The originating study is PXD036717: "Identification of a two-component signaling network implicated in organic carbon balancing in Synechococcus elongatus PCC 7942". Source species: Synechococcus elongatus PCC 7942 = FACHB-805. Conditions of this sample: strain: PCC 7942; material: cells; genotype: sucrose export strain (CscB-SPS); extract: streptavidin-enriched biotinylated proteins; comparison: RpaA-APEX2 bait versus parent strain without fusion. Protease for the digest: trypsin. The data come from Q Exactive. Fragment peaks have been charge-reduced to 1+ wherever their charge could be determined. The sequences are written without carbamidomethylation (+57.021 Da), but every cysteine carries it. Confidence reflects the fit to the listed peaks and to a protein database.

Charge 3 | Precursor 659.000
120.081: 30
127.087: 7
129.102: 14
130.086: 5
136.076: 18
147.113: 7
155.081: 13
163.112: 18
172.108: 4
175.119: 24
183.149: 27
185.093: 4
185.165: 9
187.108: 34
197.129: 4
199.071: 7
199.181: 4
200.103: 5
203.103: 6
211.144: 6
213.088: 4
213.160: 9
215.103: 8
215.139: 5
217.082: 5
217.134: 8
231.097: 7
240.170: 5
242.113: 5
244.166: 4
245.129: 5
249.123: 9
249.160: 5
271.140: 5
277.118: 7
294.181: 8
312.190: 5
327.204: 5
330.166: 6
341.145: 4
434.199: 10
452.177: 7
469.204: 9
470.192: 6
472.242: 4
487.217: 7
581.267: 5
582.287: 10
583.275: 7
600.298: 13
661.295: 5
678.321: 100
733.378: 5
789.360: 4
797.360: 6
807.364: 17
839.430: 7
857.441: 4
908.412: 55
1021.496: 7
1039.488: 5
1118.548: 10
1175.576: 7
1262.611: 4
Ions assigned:
175.119: y(1) +R
434.199: y(4) +SGD
581.267: y(5) +F
678.321: y(6) +P
807.364: y(7) +E
908.412: y(8) +T
1021.496: y(9) +I
1118.548: y(10) +P
1175.576: y(11) +G
1262.611: y(12) +S
200.103: b(2) +QA
271.140: b(3) +A
487.217: b(5) +SE
600.298: b(6) +I
857.441: b(9) +LSG
661.295: y(6)-NH3
789.360: y(7)-H2O
341.145: b(4)-NH3
469.204: b(5)-H2O
470.192: b(5)-NH3
582.287: b(6)-H2O
583.275: b(6)-NH3
839.430: b(9)-H2O
172.108: a(2)
127.087: int GP-CO
155.081: int GP
183.149: int PI-CO
197.129: int IT-H2O
199.071: int SE-H2O
203.103: int TE-CO
211.144: int PI
213.088: int TE-H2O
215.139: int IT
217.082: int SE
217.134: int PF-CO
231.097: int TE
242.113: int SGP
245.129: int PF
294.181: int PIT-H2O
312.190: int PIT
330.166: int SEI
120.081: Imm-F
Matches:
* QAASEILSGPITEPFSGDR | high, 99%
Theoretical neutral mass: 1973.9694 Da; Explained intensity: 71%; Bonds covered: 14 of 18; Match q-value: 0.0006; Neutral mass: 1973.978 Da